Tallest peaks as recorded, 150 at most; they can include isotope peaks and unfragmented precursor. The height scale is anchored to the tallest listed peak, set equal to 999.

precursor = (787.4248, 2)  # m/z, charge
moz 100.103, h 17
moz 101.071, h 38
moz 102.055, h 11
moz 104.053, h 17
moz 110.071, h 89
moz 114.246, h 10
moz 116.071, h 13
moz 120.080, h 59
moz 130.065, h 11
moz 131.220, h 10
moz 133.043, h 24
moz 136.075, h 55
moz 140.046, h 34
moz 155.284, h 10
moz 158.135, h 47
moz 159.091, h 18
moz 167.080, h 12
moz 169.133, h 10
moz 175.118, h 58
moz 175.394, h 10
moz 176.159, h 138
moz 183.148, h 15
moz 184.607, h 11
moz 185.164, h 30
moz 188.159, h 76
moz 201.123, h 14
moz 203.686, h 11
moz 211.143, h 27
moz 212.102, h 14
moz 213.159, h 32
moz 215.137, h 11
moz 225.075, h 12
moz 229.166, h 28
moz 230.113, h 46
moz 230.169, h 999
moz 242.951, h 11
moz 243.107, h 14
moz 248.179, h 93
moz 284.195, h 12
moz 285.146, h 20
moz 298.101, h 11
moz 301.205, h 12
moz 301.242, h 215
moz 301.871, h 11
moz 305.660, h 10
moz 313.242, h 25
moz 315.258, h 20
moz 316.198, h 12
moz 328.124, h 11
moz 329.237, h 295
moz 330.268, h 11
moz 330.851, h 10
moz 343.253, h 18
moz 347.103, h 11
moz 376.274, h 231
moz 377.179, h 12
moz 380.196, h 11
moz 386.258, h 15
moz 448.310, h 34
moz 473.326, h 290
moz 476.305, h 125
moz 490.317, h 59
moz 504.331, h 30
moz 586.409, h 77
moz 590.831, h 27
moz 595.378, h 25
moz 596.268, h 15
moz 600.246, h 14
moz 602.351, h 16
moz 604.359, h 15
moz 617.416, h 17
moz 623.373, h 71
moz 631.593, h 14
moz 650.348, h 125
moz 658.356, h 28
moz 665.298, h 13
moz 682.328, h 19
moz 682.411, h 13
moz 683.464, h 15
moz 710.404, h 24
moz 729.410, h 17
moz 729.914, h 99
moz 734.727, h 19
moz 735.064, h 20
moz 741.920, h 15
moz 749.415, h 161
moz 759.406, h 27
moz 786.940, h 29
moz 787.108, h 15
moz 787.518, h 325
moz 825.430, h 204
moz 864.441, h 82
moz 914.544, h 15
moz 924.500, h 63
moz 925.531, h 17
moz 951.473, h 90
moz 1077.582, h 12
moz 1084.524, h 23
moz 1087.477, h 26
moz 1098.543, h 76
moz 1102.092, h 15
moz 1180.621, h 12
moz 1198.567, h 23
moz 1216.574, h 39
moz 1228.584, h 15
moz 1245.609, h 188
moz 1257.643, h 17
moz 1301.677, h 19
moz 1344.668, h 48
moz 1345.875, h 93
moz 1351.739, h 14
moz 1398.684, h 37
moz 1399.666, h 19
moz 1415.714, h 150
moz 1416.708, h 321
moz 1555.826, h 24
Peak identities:
* 376.274 = y1
* 490.317 = y2
* 650.348 = y3
* 749.415 = y4
* 864.441 = y5
* 951.473 = y6
* 1098.543 = y7
* 1245.609 = y8
* 329.237 = b1
* 476.305 = b2
* 623.373 = b3
* 710.404 = b4
* 825.430 = b5
* 924.500 = b6
* 1084.524 = b7
* 1198.567 = b8
* 1228.584 = y8-NH3
* 301.242 = a1
* 448.310 = a2
* 595.378 = a3
* 682.411 = a4
* 120.080 = immonium F
* 133.043 = immonium C(cam)
* 230.169 = cleaved tag
Peptide: [TMT6plex]-VFFSDVC[Carbamidomethyl]NK[TMT6plex]
Conf.: 99%
Could also be: none in contention
PTMs: a TMT 6/10/11-plex tag on the N-terminus, carbamidomethylation on C7 and a TMT 6/10/11-plex tag on K9
Formula: C66[13C]8H114N14[15N]2O19S
Calculated mass: 1572.8376 Da
Precursor mass error: -1.6 ppm
Explained intensity: 49%
Cleavages seen: 8 of 8
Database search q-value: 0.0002
Protein: Peptidase M24 domain-containing protein (NEMVEDRAFT_v1g171629, A7SKM1)
Taxon: Nematostella vectensis
Stretches of unproven order: none

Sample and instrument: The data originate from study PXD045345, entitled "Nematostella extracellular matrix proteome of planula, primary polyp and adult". Taxon: Nematostella vectensis. Sample conditions: material: decellularized mesoglea (extracellular matrix). The peptides result from digestion with trypsin. Mass spectrometer used: Q Exactive.